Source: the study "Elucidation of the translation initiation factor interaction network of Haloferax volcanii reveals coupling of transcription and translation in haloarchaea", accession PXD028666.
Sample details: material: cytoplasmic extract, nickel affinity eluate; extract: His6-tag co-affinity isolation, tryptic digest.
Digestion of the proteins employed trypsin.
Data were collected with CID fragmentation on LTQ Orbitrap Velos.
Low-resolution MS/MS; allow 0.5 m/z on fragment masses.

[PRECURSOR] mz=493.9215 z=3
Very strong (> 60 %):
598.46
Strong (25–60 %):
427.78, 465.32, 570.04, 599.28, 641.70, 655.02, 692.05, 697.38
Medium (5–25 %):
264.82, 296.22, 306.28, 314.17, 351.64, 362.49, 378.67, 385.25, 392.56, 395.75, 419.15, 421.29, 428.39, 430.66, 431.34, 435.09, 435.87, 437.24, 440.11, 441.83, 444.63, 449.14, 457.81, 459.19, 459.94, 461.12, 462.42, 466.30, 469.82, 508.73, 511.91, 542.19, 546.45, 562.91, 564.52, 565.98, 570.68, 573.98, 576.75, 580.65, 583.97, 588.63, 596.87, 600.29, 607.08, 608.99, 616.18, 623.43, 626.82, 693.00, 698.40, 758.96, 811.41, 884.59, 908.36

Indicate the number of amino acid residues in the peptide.
It has 12 residues.

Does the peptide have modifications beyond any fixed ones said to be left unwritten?
No.

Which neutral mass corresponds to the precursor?
The calculation (m/z − 1.00728) × 3 returns 1478.743 Da.

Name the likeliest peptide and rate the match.
1. PTDIKDIVYEMR 98%

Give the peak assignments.
b3-H2O 296.22; y2 306.28; b3 314.17; b7^2+ 392.56; y3 435.09; b8^2+ 441.83; y9^2+ 583.97; y4 598.46; y4 isotope 599.28; y10^2+ 641.70; y11^2+ 692.05; y5 697.38; y5 isotope 698.40